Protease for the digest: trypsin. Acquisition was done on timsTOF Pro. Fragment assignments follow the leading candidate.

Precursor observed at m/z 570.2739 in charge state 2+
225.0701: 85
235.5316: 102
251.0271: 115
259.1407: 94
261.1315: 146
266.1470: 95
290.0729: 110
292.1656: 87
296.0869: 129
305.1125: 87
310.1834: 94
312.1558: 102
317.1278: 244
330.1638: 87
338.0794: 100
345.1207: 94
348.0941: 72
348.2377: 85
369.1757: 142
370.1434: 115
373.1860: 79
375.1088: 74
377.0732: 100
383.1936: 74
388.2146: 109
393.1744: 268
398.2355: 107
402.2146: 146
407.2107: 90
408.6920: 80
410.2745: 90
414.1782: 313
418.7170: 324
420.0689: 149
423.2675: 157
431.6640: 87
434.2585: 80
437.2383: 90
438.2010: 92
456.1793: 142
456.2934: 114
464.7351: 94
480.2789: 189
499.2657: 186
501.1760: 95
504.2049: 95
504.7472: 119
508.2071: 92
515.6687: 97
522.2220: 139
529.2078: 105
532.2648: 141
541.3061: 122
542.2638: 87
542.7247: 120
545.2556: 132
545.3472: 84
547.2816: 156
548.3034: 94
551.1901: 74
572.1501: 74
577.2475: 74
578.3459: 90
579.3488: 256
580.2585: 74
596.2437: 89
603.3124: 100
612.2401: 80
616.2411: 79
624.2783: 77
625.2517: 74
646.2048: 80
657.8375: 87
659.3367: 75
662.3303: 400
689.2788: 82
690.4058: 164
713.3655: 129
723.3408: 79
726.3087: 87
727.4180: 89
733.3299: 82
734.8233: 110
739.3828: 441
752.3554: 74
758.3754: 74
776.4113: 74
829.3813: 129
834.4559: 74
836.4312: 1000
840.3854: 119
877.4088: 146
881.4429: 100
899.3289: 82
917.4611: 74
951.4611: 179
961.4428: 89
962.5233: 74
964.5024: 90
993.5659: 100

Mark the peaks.
y2-H2O+ = 292.1656, C[+57.0215]VG internal = 317.1278, PC[+57.0215]VG internal = 414.1782, y7++ = 418.7170, y3+ = 423.2675, y4+ = 480.2789, y5+ = 579.3488, y6+ = 739.3828, y7+ = 836.4312, y8+ = 951.4611

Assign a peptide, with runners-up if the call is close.
TSDPC[+57.0215]VGIYK 0.99

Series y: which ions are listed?
y3, y4, y5, y6, y7 and y8.

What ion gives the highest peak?
The m/z 836.4312 peak is y7+, meaning the last 7 residues (PCVGIYK), charge 1+.